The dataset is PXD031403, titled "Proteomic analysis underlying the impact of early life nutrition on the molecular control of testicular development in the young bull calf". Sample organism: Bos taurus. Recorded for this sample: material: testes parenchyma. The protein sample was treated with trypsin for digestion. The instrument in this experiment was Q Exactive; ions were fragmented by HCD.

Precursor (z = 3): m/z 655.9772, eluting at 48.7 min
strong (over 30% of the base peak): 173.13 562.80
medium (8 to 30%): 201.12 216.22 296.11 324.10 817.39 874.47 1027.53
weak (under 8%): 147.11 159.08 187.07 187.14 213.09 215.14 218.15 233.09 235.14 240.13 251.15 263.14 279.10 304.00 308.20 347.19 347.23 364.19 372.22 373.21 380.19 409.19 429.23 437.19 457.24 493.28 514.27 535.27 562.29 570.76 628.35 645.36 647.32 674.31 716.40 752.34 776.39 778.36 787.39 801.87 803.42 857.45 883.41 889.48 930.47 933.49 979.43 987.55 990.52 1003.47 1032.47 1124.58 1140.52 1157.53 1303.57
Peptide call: SLYVAEYHSEPVEDEKA [0.99]
PTMs: none
Precursor mass error: +4.8 ppm
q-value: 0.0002
Neutral mass: 1964.910 Da
Assignments: 218.15 -> y(2), 347.19 -> y(3), 787.39 -> y(7), 1003.47 -> y(9), 1140.52 -> y(10), 570.76 -> y(10)(2+), 1303.57 -> y(11), 752.34 -> y(13)(2+), 801.87 -> y(14)(2+), 883.41 -> y(15)(2+), 201.12 -> b(2), 364.19 -> b(3), 1032.47 -> b(9)-H2O, 173.13 -> a(2)
Likely interfering peptide: GEPPLPEEDLSK (2+, m/z 655.83): 147.11 -> y(1), 187.07 -> b(2), 347.23 -> y(3), 817.39 -> y(7), 1027.53 -> y(9), 1124.58 -> y(10)